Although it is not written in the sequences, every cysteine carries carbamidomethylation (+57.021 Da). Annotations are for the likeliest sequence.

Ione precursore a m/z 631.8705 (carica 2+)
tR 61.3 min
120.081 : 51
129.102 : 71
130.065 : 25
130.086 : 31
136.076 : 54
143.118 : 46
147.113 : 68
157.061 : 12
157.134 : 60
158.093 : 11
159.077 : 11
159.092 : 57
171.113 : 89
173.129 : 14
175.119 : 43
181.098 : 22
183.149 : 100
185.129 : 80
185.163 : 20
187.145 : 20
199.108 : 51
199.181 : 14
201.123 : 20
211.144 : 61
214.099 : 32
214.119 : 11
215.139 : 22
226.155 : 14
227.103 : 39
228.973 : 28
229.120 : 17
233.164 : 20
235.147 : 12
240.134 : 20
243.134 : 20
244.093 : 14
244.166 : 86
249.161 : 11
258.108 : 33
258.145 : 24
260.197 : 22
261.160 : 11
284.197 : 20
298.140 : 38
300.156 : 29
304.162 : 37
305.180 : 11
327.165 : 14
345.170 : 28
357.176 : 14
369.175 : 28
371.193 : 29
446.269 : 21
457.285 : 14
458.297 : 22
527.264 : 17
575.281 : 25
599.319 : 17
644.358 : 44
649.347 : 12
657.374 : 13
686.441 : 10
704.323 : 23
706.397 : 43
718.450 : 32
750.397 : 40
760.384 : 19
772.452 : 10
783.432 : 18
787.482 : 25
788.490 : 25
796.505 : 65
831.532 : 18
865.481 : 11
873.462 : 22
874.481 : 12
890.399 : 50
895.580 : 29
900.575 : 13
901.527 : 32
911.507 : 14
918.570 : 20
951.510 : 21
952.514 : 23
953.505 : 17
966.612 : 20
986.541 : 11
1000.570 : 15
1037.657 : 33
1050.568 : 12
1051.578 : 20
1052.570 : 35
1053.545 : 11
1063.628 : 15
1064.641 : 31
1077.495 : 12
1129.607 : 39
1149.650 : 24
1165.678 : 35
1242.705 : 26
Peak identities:
imm F	120.08
y1-H2O	129.10
y1-NH3	130.09
a2	143.12
y1	147.11
b2	171.11
y2-H2O	226.16
b3-H2O	240.13
y2	244.17
b3	258.15
b4-H2O	327.17
y4	458.30
y6	718.45
y7	831.53
y8	918.57
y11	1149.65
Sequence: LGSSSLFITLPK [0.99]
Monoisotopic mass: 1261.7282 Da
Mass error: -1.4 ppm
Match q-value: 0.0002
Stretches of unproven order: F7-I8, T9-L10
Apparently also in the isolation window: IAVLDAALEVEKPEISAK, 3+, precursor 632.69. Ions: b2 185.13, b3 284.20, y3 305.18, y6 644.36, y7 772.45, y9 1000.57, y10 1129.61

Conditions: Recorded for this sample: organism: Metallosphaera javensis; material: whole cells; treatment: none (host monoculture). The sample was digested using trypsin. The fragmentation method was HCD, and the measurements were made on Orbitrap Exploris 480.